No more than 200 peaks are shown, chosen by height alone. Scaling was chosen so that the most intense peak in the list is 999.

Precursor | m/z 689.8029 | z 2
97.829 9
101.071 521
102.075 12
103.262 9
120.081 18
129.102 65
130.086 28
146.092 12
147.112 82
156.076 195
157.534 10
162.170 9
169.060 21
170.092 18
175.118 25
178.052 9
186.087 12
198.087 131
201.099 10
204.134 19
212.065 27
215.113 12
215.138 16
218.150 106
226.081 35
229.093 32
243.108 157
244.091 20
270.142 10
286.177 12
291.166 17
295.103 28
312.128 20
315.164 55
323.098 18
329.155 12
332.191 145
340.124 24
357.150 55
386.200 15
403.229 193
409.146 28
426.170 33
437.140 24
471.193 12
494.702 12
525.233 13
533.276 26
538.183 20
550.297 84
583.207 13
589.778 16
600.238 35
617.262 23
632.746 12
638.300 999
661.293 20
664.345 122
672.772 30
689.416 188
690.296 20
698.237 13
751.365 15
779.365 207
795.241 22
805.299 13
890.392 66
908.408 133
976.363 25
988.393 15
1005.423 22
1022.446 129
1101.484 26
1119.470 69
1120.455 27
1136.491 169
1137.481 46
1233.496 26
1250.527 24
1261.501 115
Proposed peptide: (cam)-ANNNEDNFANAK [65%]
What each peak is: 147.112 [y1], 218.150 [y2], 332.191 [y3], 403.229 [y4], 550.297 [y5], 664.345 [y6], 779.365 [y7], 908.408 [y8], 1022.446 [y9], 1136.491 [y10], 1250.527 [y11], 243.108 [b2], 357.150 [b3], 471.193 [b4], 600.238 [b5], 976.363 [b8], 129.102 [y1-18], 130.086 [y1-17], 315.164 [y3-17], 386.200 [y4-17], 533.276 [y5-17], 890.392 [y8-18], 1005.423 [y9-17], 1119.470 [y10-17], 1233.496 [y11-17], 617.262 [y11-17^2+], 226.081 [b2-17], 340.124 [b3-17], 583.207 [b5-17], 698.237 [b6-17], 101.071 [a1], 215.113 [a2], 329.155 [a3], 186.087 [internal AN], 201.099 [internal NN-28], 229.093 [internal NN], 244.091 [internal NE], 120.081 [imm F], 102.075 [a1 M+1]

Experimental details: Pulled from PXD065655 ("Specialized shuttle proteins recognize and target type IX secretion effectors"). The sample was prepared from Flavobacterium johnsoniae. Conditions of this sample: strain: CJ1827 (streptomycin-resistant derivative of ATCC 17061); material: cell lysate; medium: Casitone Yeast Extract (CYE); extract: anti-GFP co-immunoprecipitation after DSSO cross-linking. The sample was digested using trypsin. Instrument used: Q Exactive Plus. The software merged each recognised isotope cluster into one peak at charge 1.